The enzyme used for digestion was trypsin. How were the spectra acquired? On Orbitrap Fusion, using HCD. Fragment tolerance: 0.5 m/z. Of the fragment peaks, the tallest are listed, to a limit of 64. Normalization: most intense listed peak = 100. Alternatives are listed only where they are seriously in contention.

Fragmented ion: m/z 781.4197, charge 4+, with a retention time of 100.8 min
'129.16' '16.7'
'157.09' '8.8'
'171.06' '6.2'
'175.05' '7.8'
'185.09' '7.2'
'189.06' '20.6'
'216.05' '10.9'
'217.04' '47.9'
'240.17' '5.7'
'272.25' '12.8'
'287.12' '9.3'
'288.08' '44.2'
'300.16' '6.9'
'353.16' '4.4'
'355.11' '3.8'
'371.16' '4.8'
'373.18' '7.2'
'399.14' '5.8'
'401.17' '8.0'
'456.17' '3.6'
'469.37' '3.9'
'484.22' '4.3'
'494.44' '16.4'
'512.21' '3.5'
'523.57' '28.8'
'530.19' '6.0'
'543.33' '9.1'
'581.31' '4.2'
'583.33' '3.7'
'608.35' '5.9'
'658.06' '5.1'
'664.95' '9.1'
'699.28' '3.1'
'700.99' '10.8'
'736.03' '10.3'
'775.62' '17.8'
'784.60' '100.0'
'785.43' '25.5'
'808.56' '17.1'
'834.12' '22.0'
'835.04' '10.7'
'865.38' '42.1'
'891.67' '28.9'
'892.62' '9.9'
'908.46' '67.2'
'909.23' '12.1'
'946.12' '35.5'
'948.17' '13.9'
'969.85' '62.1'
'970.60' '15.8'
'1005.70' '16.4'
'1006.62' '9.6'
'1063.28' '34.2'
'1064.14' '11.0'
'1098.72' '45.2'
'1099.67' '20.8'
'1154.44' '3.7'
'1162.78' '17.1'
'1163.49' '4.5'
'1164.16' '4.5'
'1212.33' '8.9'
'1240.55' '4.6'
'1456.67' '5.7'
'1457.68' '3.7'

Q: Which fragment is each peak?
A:
908.46  b9-H2O or y25(3+)
969.85  y27(3+)
1098.72  y20(2+)
865.38  y24(3+)
946.12  y26(3+)
1063.28  y19(2+)
272.25  y4(2+)
216.05  b2
287.12  b3
543.33  y4
157.09  y1-H2O
175.05  y1
658.06  y11(2+)
1163.49  y21(2+)
512.21  b5-NH3
699.28  b7

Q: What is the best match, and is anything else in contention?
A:
#1 SQAIEGLVKANDIDVPSALIDSEVDVLRR (98%)

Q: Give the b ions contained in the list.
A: b2, b3 and b7.

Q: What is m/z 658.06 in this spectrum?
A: m/z 658.06 corresponds to y11(2+), i.e. the last 11 residues (LIDSEVDVLRR), charge 2+.